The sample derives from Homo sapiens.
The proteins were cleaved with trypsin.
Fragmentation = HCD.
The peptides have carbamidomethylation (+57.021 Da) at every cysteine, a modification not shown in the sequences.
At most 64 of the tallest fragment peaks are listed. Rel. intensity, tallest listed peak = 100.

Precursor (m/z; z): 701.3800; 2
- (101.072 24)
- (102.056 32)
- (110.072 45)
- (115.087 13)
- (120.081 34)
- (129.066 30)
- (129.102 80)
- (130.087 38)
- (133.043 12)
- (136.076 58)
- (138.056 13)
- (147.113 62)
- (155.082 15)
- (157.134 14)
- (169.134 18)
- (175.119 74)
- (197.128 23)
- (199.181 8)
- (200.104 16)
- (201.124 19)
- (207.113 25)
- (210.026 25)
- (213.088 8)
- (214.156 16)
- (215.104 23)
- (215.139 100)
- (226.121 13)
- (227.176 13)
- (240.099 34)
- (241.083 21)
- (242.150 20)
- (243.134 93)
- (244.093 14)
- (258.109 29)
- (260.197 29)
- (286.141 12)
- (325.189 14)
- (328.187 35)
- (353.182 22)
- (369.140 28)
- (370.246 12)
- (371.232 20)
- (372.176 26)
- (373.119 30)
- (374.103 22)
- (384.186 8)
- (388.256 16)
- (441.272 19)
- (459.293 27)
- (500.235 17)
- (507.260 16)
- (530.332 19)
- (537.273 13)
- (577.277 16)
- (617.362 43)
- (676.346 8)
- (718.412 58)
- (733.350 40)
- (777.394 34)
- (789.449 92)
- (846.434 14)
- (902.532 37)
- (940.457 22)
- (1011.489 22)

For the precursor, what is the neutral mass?
Result 1400.745 Da; calc: (m/z − 1.00728) × 2.

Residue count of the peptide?
It has 13 residues.

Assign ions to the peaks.
147.113: y1 +K, 260.197: y2 +L, 388.256: y3 +Q, 459.293: y4 +A, 530.332: y5 +A, 617.362: y6 +S, 718.412: y7 +T, 789.449: y8 +A, 902.532: y9 +L, 243.134: b2 +LE, 372.176: b3 +E, 500.235: b4 +Q, 129.102: y1-H2O, 130.087: y1-NH3, 370.246: y3-H2O, 371.232: y3-NH3, 215.139: a2, 101.072: imm(Q), 102.056: imm(E)

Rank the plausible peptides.
LEEQLATSAAQLK
Confidence: 99%
Other candidates: n/a

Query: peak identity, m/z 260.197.
Ion: y2. m/z: 260.197. Corresponds to the last 2 residues (LK), charge 1+.